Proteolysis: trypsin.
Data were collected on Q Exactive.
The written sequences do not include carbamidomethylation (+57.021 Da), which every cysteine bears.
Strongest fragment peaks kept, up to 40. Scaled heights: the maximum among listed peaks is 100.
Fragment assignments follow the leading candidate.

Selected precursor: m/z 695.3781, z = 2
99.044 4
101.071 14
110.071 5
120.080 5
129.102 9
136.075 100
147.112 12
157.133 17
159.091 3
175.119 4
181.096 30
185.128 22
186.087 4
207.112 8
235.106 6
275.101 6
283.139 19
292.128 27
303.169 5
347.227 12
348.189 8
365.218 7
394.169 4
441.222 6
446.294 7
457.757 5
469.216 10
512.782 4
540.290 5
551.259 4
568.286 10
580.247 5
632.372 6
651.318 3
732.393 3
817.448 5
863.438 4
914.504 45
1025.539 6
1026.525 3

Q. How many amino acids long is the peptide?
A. The peptide has 12 residues.

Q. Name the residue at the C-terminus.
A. The residue is lysine (K).

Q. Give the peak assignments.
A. Q immonium 101.071; y1-H2O 129.102; Y immonium 136.075; y1 147.112; a2 157.133; W immonium 159.091; b2 185.128; int. GQ 186.087; int. AY-CO 207.112; int. AY 235.106; int. QPG 283.139; int. YQ 292.128; y3 347.227; b3 348.189; y4 446.294; y8(2+) 457.757; int. PGQW 469.216; y9-H2O(2+) 512.782; int. PGQWV 568.286; y5 632.372; y7 817.448; y8 914.504; y9-NH3 1025.539

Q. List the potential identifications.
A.
  LAYQPGQWVSLK | 0.99

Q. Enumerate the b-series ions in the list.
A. b2 and b3.

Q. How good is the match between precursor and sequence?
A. Error in ppm: -2.6 (calculated m/z 695.3799).

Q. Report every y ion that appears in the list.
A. y1, y3, y4, y5, y7 and y8.

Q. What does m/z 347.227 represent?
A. Ion y3 is the peak at m/z 347.227: the last 3 residues (SLK), charge 1+.